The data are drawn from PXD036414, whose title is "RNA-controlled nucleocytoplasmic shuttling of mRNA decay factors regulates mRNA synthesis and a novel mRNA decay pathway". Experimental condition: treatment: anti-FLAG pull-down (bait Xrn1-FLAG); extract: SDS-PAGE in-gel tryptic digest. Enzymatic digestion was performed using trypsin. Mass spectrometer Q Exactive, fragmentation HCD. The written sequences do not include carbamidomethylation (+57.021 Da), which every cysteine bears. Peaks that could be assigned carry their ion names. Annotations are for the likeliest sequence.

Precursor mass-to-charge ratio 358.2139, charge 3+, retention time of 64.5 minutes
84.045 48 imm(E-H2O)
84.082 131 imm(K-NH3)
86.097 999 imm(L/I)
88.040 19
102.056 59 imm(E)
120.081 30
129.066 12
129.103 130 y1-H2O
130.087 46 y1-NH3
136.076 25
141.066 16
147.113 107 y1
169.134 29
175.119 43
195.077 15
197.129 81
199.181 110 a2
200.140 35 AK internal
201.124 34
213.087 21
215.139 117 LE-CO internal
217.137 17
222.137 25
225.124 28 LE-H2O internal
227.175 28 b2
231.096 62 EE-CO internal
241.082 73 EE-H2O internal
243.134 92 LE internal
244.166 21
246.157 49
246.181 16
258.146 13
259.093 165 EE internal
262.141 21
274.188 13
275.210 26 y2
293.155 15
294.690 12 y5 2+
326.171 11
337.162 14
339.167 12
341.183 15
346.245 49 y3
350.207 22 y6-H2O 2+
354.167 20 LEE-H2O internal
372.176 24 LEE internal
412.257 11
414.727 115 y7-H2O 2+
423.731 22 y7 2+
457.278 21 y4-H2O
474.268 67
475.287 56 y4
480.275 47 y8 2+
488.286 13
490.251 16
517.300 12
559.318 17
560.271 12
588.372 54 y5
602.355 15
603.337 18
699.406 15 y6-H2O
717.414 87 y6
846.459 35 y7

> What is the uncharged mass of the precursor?
Take the m/z, subtract 1.00728, multiply what remains by 3, and you get 1071.620 Da.

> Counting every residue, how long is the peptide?
9 residues in total.

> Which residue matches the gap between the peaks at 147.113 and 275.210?
A residue mass of 128.095, that of lysine (K), matches the observed gap of 128.097.

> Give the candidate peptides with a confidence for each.
ILEEIEAKK
Chance of being right: 99%
Runners-up: -

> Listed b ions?
b2.

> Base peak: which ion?
m/z 86.097 is imm(L/I): the immonium ion of leucine or isoleucine.

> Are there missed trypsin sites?
Number missed: 1, directly after K8.

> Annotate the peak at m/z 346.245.
At m/z 346.245: y3, corresponding to the last 3 residues (AKK), charge 1+.